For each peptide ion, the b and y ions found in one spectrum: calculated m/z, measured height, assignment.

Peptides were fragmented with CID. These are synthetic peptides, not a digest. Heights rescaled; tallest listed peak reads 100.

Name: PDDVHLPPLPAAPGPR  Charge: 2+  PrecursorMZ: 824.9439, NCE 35
272.172	1	y2
328.114	1	b3
329.193	1	y3
426.246	2	y4
427.182	1	b4
436.219	1	b8²⁺
438.259	1	y9²⁺
486.785	2	y10²⁺
497.283	1	y5
541.287	1	b10²⁺
543.327	1	y11²⁺
564.241	7	b5
568.320	1	y6
611.856	2	y12²⁺
661.391	5	y13²⁺
665.373	6	y7
677.325	64	b6
689.362	1	b14²⁺
718.904	4	y14²⁺
737.888	1	b15²⁺
774.378	1	b7
776.418	1	y15²⁺
778.457	1	y8
871.431	1	b8
875.510	3	y9
972.562	100	y10
984.515	3	b9
1081.568	1	b10
1085.647	7	y11
1152.605	1	b11
1222.705	2	y12
1223.642	2	b12
1320.695	1	b13
1321.774	1	y13
1377.716	1	b14
1474.769	1	b15

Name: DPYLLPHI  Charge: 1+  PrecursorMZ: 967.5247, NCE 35
269.161	1	y2
366.214	38	y3
376.150	2	b3
479.298	5	y4
489.234	4	b4
592.382	4	y5
602.318	14	b5
699.371	1	b6
755.445	8	y6
836.430	7	b7
852.498	100	y7

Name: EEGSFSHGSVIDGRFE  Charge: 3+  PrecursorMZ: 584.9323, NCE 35
226.119	1	y3²⁺
259.092	2	b2
295.129	2	y2
312.143	5	y5²⁺
316.114	1	b3
368.685	31	y6²⁺
403.146	1	b4
416.167	1	b8²⁺
418.219	4	y7²⁺
451.230	2	y3
459.683	1	b9²⁺
461.735	1	y8²⁺
490.246	1	y9²⁺
508.251	35	y4
509.217	12	b10²⁺
550.214	1	b5
558.775	3	y10²⁺
565.759	8	b11²⁺
602.291	12	y11²⁺
623.273	100	b12²⁺
623.278	100	y5
637.246	1	b6
675.826	10	y12²⁺
719.341	4	y13²⁺
729.834	1	b14²⁺
736.362	41	y6
747.852	16	y14²⁺
803.368	4	b15²⁺
812.374	1	y15²⁺
831.327	1	b8
835.431	3	y7
918.359	1	b9
922.463	1	y8
979.484	1	y9
1017.427	2	b10
1130.511	1	b11
1245.538	1	b12

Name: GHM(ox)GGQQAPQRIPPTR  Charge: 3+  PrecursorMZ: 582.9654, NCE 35
175.119	1	y1
187.113	1	y3²⁺
195.088	13	b2
200.076	1	b4²⁺
235.640	1	y4²⁺
276.167	2	y2
292.182	1	y5²⁺
342.123	6	b3
370.232	1	y6²⁺
373.219	2	y3
392.164	2	b8²⁺
399.145	1	b4
434.262	4	y7²⁺
456.166	2	b5
470.272	6	y4
482.788	12	y8²⁺
504.719	2	b10²⁺
518.307	11	y9²⁺
582.336	1	y10²⁺
582.770	1	b11²⁺
583.356	1	y5
639.312	5	b12²⁺
646.365	3	y11²⁺
674.876	6	y12²⁺
703.387	56	y13²⁺
712.283	3	b7
736.365	4	b14²⁺
739.457	5	y6
776.904	100	y14²⁺
783.320	9	b8
786.889	2	b15²⁺
845.434	2	y15²⁺
867.516	1	y7
880.373	1	b9
964.569	2	y8
1008.432	1	b10
1035.606	1	y9
1163.664	1	y10
1164.533	1	b11
1277.617	1	b12
1291.723	1	y11
1405.766	1	y13

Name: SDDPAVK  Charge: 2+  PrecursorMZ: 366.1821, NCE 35
147.113	9	y1
203.066	45	b2
207.639	1	y4²⁺
246.181	6	y2
265.153	1	y5²⁺
317.218	6	y3
318.093	21	b3
322.666	2	y6²⁺
414.271	34	y4
415.146	5	b4
486.183	3	b5
529.298	100	y5
585.251	10	b6
644.325	6	y6

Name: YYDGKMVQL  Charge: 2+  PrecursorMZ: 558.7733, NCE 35
260.160	13	y2
314.142	2	b5²⁺
327.134	35	b2
338.197	1	y6²⁺
359.229	6	y3
379.663	1	b6²⁺
429.197	2	b7²⁺
442.161	15	b3
490.269	3	y4
493.226	88	b8²⁺
499.182	3	b4
618.364	2	y5
627.277	5	b5
675.386	14	y6
758.318	6	b6
790.413	100	y7
857.386	38	b7
953.476	5	y8
985.445	15	b8

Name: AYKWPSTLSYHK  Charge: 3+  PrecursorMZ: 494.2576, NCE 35
147.113	2	y1
182.105	1	b3²⁺
224.121	1	y3²⁺
235.108	12	b2
267.637	2	y4²⁺
275.145	1	b4²⁺
284.172	3	y2
323.671	2	b5²⁺
324.179	9	y5²⁺
363.203	4	b3
367.187	6	b6²⁺
374.703	9	y6²⁺
417.711	9	b7²⁺
418.219	9	y7²⁺
447.235	10	y3
466.745	18	y8²⁺
474.253	11	b8²⁺
534.267	43	y4
549.282	7	b4
559.785	21	y9²⁺
599.301	3	b10²⁺
623.833	100	y10²⁺
646.335	4	b5
647.351	22	y5
667.830	14	b11²⁺
705.364	21	y11²⁺
733.367	3	b6
748.399	13	y6
834.414	8	b7
835.431	6	y7
932.484	5	y8
947.499	1	b8
1034.531	1	b9
1118.563	1	y9
1197.594	1	b10

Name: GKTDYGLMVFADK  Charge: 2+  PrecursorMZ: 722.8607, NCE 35
262.140	8	y2
287.171	6	b3
333.177	12	y3
368.187	1	b7²⁺
402.198	24	b4
412.223	1	y7²⁺
480.245	49	y4
483.242	1	b9²⁺
522.265	4	y9²⁺
565.262	21	b5
579.314	25	y5
592.294	2	b11²⁺
622.283	5	b6
630.302	2	y11²⁺
649.808	3	b12²⁺
694.350	14	y12²⁺
710.354	32	y6
735.367	11	b7
823.438	15	y7
866.408	15	b8
880.460	89	y8
965.476	38	b9
1043.523	74	y9
1112.544	16	b10
1158.550	51	y10
1183.582	15	b11
1259.598	100	y11
1298.609	22	b12

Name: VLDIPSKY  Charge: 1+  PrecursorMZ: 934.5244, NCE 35
310.176	7	y2
328.187	5	b3
397.208	4	y3
441.271	2	b4
494.261	100	y4
538.324	2	b5
607.345	43	y5
625.356	1	b6
722.372	9	y6
753.451	5	b7
835.456	1	y7

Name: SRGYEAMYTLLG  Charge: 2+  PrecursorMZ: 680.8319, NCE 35
244.140	1	b2
301.162	1	b3
302.207	2	y3
398.176	1	b7²⁺
403.255	3	y4
464.225	1	b4
479.708	1	b8²⁺
530.232	4	b9²⁺
566.318	5	y5
586.774	40	b10²⁺
593.268	3	b5
637.316	2	y11²⁺
643.316	100	b11²⁺
664.305	2	b6
697.359	1	y6
768.396	1	y7
795.345	7	b7
897.439	1	y8
958.409	6	b8
1059.456	4	b9
1060.502	2	y9
1117.523	1	y10
1172.541	16	b10

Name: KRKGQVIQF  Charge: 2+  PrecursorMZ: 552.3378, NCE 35
166.086	1	y1
285.203	3	b2
294.145	7	y2
299.693	1	b5²⁺
349.227	1	b6²⁺
405.769	11	b7²⁺
407.229	2	y3
410.240	1	y7²⁺
413.298	5	b3
469.798	100	b8²⁺
488.290	9	y8²⁺
506.297	1	y4
598.378	4	b5
634.356	1	y5
691.377	1	y6
697.447	12	b6
810.531	38	b7
819.472	4	y7
938.589	1	b8
975.573	1	y8